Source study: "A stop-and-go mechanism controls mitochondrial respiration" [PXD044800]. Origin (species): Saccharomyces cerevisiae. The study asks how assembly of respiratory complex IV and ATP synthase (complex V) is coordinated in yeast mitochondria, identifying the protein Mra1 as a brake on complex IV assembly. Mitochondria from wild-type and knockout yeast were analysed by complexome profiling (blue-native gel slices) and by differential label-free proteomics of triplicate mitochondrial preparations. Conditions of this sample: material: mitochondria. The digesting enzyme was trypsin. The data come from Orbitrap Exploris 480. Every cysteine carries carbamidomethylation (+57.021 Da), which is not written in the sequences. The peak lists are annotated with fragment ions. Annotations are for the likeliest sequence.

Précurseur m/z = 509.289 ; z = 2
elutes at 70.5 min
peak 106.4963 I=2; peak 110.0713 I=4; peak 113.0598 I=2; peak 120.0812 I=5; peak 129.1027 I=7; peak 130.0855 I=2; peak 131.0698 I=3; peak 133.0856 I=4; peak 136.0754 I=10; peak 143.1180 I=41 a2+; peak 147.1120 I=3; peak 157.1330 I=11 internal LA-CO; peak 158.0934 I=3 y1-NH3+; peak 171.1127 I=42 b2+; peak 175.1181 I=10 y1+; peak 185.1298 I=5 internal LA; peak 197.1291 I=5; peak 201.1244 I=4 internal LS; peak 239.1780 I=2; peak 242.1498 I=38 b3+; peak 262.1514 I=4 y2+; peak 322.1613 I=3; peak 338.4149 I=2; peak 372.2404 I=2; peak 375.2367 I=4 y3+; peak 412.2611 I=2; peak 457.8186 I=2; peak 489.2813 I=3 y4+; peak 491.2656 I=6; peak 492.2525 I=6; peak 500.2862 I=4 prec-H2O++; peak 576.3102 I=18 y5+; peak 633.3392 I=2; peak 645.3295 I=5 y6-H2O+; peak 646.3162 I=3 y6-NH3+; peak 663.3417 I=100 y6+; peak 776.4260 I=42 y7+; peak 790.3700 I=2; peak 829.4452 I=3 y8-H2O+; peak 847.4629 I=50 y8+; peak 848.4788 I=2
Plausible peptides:
  GLALSSNISR: 99%
Formula: C42H76N14O15 | Intensity explained: 84% | Precursor neutral mass: 1016.563 Da | Specificity: one end was not made by the enzyme | Residues whose order the peaks leave open: G1-L2